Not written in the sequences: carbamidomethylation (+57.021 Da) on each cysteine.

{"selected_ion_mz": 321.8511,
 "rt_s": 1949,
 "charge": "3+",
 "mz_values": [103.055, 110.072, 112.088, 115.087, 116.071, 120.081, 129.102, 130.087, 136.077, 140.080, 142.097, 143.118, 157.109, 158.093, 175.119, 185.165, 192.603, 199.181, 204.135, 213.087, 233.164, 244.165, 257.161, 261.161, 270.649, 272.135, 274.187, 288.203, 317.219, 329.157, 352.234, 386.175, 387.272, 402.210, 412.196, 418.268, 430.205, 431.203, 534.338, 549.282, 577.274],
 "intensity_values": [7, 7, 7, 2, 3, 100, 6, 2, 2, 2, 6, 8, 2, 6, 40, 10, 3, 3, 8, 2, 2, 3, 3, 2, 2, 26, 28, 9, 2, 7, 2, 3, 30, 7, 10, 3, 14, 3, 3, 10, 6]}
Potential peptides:
  RDGTFLVR (99%)
Theoretical neutral mass: 962.5298 Da
Precursor error: +1.8 ppm
Intensity explained: 76%
Bonds covered: 6 of 7
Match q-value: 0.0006
Protein match: Phosphatidylinositol 3-kinase regulatory subunit alpha (PIK3R1, P27986)
Position in protein: 642-649
Taxon: Homo sapiens
Peak labels: 112.09 R-NH3 immonium, 120.08 F immonium, 157.11 y1-H2O, 158.09 y1-NH3, 175.12 y1, 233.16 internal-FL-CO, 257.16 y2-NH3, 261.16 internal-FL, 272.14 b2, 274.19 y2, 329.16 b3, 387.27 y3, 402.21 a4, 412.20 b4-H2O, 430.21 b4, 534.34 y4, 549.28 a5, 577.27 b5

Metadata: The biological source of the sample is Homo sapiens. Proteolysis: trypsin. Run on Q Exactive, fragmented with HCD.